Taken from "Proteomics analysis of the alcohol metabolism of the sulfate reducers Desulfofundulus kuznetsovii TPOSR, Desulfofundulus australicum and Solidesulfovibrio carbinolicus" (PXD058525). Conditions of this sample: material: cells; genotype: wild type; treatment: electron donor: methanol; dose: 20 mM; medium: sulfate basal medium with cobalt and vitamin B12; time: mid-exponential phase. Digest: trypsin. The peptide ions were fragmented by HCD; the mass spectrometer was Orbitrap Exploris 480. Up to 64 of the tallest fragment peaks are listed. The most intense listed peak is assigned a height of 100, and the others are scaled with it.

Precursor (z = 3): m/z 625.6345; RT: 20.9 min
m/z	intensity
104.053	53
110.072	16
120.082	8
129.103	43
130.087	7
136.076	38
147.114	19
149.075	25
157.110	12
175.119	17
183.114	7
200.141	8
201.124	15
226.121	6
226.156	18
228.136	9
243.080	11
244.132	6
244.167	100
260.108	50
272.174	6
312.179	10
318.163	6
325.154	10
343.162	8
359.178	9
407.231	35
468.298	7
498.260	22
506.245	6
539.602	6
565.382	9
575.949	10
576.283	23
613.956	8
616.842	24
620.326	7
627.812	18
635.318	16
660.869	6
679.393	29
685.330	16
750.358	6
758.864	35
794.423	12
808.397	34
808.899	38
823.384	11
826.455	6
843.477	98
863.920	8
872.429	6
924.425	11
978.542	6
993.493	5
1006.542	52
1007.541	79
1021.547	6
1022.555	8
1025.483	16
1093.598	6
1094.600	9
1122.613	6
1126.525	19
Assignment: MQVFDKTTTGMHWHR (very strong)
Modifications: none
Elemental formula: C82H123N25O22S2
Precursor error: +5.4 ppm
Explained intensity: 37%
Bonds covered: 13 of 14
From protein: Menaquinone biosynthesis decarboxylase (C3Y92_10255, A0A4P6HLL4)
Neutral mass: 1873.882 Da
Residues whose order the peaks leave open: G10-M11
Fragment ions:
104.053	immonium M
110.072	immonium H
120.082	immonium F
157.110	y1-H2O
175.119	y1
243.080	b2-NH3
260.108	b2
312.179	y2
318.163	y4++
359.178	b3
498.260	y3
506.245	b4
627.812	y10++
635.318	y4
685.330	y11++
750.358	y12-NH3++
758.864	y12++
808.397	y13++
808.899	y13++ isotope
823.384	y6
863.920	y14-NH3++
872.429	y14++
924.425	y7
1025.483	y8
1126.525	y9
Likely also present: RPVIVYDYPK, charge 2, m/z 625.36; its peaks: y1 147.114, y2 244.167, y3 407.231, b5 565.382, b7 843.477, b8 1006.542, y9 1093.598